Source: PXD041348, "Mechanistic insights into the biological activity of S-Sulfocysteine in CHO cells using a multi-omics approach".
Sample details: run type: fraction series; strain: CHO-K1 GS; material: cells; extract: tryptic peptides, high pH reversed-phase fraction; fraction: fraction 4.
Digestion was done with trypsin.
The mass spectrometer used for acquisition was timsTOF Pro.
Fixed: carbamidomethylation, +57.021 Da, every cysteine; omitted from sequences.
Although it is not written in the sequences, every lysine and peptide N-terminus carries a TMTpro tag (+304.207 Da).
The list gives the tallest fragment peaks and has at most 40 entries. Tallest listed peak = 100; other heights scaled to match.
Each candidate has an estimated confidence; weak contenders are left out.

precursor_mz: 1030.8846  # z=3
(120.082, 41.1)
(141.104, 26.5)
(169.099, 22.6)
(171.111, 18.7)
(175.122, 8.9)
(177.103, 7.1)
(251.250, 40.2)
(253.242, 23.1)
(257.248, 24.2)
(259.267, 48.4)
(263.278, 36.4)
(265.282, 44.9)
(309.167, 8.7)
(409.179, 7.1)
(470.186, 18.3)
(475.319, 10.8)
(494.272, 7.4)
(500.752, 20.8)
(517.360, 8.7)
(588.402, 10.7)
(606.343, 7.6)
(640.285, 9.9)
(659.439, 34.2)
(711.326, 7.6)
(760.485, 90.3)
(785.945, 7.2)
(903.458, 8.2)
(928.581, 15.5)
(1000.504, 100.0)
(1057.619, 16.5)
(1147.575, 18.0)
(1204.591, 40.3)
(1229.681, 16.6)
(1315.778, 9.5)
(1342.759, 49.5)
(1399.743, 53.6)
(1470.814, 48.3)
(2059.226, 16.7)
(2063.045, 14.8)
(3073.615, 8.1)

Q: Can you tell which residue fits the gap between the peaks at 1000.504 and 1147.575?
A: The two peaks differ by 147.071; this matches phenylalanine (F), residue mass 147.068.

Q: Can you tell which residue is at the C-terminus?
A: Arginine, symbol R.

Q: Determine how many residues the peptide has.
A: Its length is 28 residues.

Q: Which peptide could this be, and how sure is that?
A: GILATPAEGDIGAVFGLGFPPCLGGPFR, probability 0.99

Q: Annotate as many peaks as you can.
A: {"y9": 1000.504, "b5": 760.485, "b11": 1342.759, "b13": 1470.814, "immonium F": 120.082, "y11": 1204.591, "b4": 659.439, "int PA-CO": 141.104, "int PA": 169.099, "y9++": 500.752, "int IG": 171.111, "int PAEGD": 470.186, "y10": 1147.575, "b10": 1229.681, "b8": 1057.619, "b7": 928.581, "b2": 475.319, "b3": 588.402, "y1": 175.122, "y8": 903.458}

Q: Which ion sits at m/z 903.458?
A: The signal at m/z 903.458 is annotated y8: the last 8 residues (PCLGGPFR), charge 1+.

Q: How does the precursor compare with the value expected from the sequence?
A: Calc. m/z 1030.8850, error -0.4 ppm.

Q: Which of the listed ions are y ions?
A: y1, y8, y9, y10 and y11.

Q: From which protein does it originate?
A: Trifunctional enzyme subunit alpha, mitochondrial (Hadha, G3GXQ3), residues 692 to 719.